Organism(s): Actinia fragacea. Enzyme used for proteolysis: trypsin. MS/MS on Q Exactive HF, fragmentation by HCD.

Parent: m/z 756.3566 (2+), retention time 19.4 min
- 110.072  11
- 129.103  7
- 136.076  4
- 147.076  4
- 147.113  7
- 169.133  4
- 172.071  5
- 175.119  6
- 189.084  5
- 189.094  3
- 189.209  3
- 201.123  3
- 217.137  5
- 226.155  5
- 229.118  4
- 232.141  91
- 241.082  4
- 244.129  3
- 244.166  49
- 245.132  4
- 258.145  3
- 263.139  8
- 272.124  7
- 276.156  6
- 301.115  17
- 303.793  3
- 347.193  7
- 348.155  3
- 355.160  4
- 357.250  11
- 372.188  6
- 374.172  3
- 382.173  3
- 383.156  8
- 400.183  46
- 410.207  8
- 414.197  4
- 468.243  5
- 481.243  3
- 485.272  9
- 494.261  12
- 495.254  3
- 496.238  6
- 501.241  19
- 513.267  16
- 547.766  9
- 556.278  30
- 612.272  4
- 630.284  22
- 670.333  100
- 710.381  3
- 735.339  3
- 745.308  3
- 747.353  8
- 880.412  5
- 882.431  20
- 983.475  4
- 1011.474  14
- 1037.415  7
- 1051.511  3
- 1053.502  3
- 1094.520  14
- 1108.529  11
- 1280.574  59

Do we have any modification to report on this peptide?
No modifications to list.

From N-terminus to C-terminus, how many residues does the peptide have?
Peptide length = 14 residues.

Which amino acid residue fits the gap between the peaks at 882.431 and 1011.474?
The gap amounts to 129.043; the matching residue is glutamate (E) at residue mass 129.043.

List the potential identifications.
GDVEPIRDEGPDGR 0.99

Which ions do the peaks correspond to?
175.12 = y1; 201.12 = int VE-CO; 229.12 = int VE; 232.14 = y2; 244.13 = a3; 272.12 = b3; 383.16 = b4-H2O; 501.24 = y5; 547.77 = y10-NH3++; 556.28 = y10++; 612.27 = y6-H2O; 630.28 = y6; 670.33 = y12++; 745.31 = y7; 747.35 = precursor-H2O++; 882.43 = b8; 983.48 = a9; 1011.47 = b9; 1094.52 = y10-NH3; 1280.57 = b12

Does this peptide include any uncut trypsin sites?
Total missed: 1 (after R7).